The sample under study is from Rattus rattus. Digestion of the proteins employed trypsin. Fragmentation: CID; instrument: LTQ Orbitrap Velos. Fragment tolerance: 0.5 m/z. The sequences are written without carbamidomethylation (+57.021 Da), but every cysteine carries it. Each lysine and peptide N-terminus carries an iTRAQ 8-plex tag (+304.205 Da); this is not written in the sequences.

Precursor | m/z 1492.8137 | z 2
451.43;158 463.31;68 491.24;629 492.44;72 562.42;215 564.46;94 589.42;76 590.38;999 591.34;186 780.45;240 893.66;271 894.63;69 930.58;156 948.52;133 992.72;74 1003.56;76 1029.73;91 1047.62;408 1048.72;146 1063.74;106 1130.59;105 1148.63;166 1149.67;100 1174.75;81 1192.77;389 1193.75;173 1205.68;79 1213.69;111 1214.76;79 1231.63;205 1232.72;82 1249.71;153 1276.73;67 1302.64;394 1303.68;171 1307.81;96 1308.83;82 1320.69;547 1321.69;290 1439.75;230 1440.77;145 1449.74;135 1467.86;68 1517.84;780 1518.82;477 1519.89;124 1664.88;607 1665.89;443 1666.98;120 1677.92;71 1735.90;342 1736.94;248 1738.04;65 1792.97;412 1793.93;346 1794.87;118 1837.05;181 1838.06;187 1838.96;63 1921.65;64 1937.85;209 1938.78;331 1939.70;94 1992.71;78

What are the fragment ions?
y_1 = 451.43; y_2 = 564.46; y_4 = 780.45; y_5 = 893.66; y_6 = 992.72; y_7 = 1063.74; y_8 = 1192.77; y_9 = 1307.81; y_11 = 1517.84; y_12 = 1664.88; y_13 = 1735.90; y_14 = 1837.05; b_2 = 491.24; b_3 = 590.38; b_6 = 948.52; b_7 = 1047.62; b_8 = 1148.63; b_9 = 1249.71; b_10 = 1320.69; b_11 = 1467.86; b_13 = 1677.92; b_14 = 1792.97; y_8-H2O = 1174.75; b_6-H2O = 930.58; b_8-H2O = 1130.59; b_9-H2O = 1231.63; b_10-H2O = 1302.64; b_11-H2O = 1449.74; a_2 = 463.31; a_3 = 562.42; a_11 = 1439.75; b_3 isotope = 591.34; y_5 isotope = 894.63; b_7 isotope = 1048.72; y_8 isotope = 1193.75; b_9-H2O isotope = 1232.72; b_10-H2O isotope = 1303.68; y_9 isotope = 1308.83; b_10 isotope = 1321.69; y_11 isotope = 1518.82; y_12 isotope = 1665.89; y_13 isotope = 1736.94; b_14 isotope = 1793.93; y_14 isotope = 1838.06

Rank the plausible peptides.
GEVPCTVTTAFPLDEAVLSELK
P(correct): 99%

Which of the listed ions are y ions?
y1, y2, y4, y5, y6, y7, y8, y9, y11, y12, y13 and y14.

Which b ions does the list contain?
b2, b3, b6, b7, b8, b9, b10, b11, b13 and b14.